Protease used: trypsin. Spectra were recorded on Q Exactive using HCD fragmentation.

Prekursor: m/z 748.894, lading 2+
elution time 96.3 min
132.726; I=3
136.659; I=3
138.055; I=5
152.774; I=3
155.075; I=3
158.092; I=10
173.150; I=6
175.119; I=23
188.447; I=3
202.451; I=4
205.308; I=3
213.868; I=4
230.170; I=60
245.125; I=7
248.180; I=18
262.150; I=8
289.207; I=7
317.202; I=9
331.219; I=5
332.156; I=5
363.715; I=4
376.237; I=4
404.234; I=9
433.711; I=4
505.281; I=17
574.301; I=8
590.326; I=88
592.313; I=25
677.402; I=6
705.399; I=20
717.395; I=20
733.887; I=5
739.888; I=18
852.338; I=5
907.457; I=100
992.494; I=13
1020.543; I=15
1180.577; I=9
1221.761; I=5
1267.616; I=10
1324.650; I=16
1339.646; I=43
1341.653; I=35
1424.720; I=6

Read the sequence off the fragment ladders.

For precursor m/z 748.894 and charge 2+: neutral mass 1495.773 Da.

y ions: C-terminus first, starting mass water plus a proton (19.018):
y1 175.119: +156.101 = R
y2 262.150: +87.031 = S
y(n) 590.326: +328.176 = unidentified residues
y(n) 992.494: +402.168 = unidentified residues
y(n) 1180.577: +188.083 = a gap that fits S + T (order open)
Beyond the last y ion, up to the whole peptide (MH+): 316.20 = S with the terminal +229.16

b series, N-terminal residue first, counted from a proton (1.007):
b1 317.202: +316.195 = S with the terminal +229.16
b2 404.234: +87.032 = S
b3 505.281: +101.047 = T
b4 592.313: +87.032 = S
b5 705.399: +113.086 = L/I
b7 907.457: +202.058 = a gap that fits A + M, or D + S (order open)
b8 1020.543: +113.086 = L/I

Across the two ladders, b 1020.543 to the complement of y 262.150: 215.10 = a gap that fits N + T, or Q + S (order open)

From these steps alone: (+229.16)-SSTSL[202.058 Da]L[215.10 Da]SR. L = Leu or Ile.

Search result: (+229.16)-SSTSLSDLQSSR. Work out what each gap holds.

- SD: calculated 202.059, observed 202.058
- QS: calculated 215.091, observed 215.10
Its calculated mass is 1495.768 Da, and the precursor gives 1495.773.

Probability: 0.99
Ion assignments: y1-NH3 = 158.09 | y1 = 175.12 | tag ion = 230.17 | y2-NH3 = 245.13 | y2 = 262.15 | a1 = 289.21 | b1 = 317.20 | y3-NH3 = 332.16 | a2 = 376.24 | b2 = 404.23 | b3 = 505.28 | b4-H2O = 574.30 | y5 = 590.33 | b4 = 592.31 | a5 = 677.40 | b5 = 705.40 | precursor-H2O++ = 739.89 | b7 = 907.46 | y9 = 992.49 | b8 = 1020.54 | y11 = 1180.58